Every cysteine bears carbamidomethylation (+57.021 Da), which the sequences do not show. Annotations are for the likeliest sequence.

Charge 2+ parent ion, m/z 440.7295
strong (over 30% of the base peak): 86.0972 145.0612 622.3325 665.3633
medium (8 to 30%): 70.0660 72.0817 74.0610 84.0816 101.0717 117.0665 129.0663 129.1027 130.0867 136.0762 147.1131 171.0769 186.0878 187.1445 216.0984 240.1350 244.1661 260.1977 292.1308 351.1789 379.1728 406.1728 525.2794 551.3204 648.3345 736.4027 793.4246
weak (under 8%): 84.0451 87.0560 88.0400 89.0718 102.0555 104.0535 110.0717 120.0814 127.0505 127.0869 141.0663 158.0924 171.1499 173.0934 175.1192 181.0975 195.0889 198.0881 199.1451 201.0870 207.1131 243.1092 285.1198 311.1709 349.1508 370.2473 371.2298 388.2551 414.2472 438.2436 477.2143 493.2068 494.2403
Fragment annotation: 84.0451: immonium Q-NH3, 84.0816: immonium K-NH3, 86.0972: immonium L/I, 87.0560: immonium N, 101.0717: immonium Q, 117.0665: a2, 127.0505: b2-H2O, 129.0663: internal-GA, 129.1027: y1-H2O, 130.0867: y1-NH3, 136.0762: immonium Y, 145.0612: b2, 147.1131: y1, 158.0924: internal-AN-CO, 186.0878: internal-AN, 198.0881: b3-H2O, 216.0984: b3, 243.1092: internal-GAN, 260.1977: y2, 292.1308: internal-YQ, 349.1508: internal-ANY, 370.2473: y3-H2O, 371.2298: y3-NH3, 388.2551: y3, 406.1728: internal-NYQ, 477.2143: internal-ANYQ, 493.2068: b5, 551.3204: y4, 648.3345: y5-NH3, 665.3633: y5, 736.4027: y6, 793.4246: y7
Plausible peptides:
#1 SGANYQIK - high, 99%
Mods: none
Calculated mass: 879.4450 Da
Mass error: -0.7 ppm
Observed mass: 879.444 Da
Order taken from the database: none

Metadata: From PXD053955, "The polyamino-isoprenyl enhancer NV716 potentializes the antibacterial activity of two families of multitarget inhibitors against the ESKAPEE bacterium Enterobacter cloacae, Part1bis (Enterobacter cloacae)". The specimen is from Enterobacter cloacae. Cells treated overnight with probe plus NV716 were bead-lysed, clicked to desthiobiotin-PEG3-azide and enriched on streptavidin. Proteins ran briefly into a NuPAGE gel and were trypsin digested. LC-MS/MS ran on a Q Exactive Plus with HCD, label-free quantification. Recorded for this sample: strain: ATCC 23355; material: cell lysate; extract: streptavidin enrichment of click-labelled proteins. For digestion, trypsin was used. For these measurements the instrument was Q Exactive Plus. The software merged each recognised isotope cluster into one peak at charge 1.